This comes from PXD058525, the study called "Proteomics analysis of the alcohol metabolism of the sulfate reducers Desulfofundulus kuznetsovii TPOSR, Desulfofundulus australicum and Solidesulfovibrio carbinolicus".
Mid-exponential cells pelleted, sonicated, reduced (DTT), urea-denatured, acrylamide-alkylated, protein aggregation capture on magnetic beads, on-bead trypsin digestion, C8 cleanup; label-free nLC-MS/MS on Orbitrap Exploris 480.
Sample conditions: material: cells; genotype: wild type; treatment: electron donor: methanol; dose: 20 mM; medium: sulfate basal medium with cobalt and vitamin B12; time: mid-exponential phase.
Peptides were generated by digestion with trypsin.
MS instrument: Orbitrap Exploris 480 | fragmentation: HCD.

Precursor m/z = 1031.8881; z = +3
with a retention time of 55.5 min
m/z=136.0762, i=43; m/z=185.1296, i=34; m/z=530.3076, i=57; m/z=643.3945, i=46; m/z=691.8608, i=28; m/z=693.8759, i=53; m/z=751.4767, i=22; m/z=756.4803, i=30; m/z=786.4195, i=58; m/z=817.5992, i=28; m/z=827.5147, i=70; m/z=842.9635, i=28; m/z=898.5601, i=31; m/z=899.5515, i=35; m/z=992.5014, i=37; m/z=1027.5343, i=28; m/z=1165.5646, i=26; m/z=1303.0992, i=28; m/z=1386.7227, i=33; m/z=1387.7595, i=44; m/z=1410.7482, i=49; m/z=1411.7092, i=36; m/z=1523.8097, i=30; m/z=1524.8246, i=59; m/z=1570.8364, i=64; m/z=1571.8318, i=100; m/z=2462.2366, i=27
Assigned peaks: y6 at 530.3076 | y7 +L at 643.3945 | y8 +I at 756.4803 | y9 +A at 827.5147 | y10 +A at 898.5601 | y14^2 at 693.8759 | y16 +PS at 1570.8364 | b2 +AL at 185.1296 | b14 at 1523.8097 | Y immonium at 136.0762 | y16+i at 1571.8318
Proposed peptide: ALVVNFPHNPTGYLPSPEDFAAILAAAAAR (strong)
PTMs: none
Elemental formula: C143H217N37O40
Monoisotopic mass: 3092.6084 Da
Share of listed intensity explained: 50%
Backbone bonds with an ion: 8 of 29
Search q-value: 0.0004
Source protein: Aminotransferase (C3Y92_06710, A0A4V0YQN7)
Position in protein: 153-182
Stretches of unproven order: A1-L2, V3-L14, P15-S16, P17-F20, A25-R30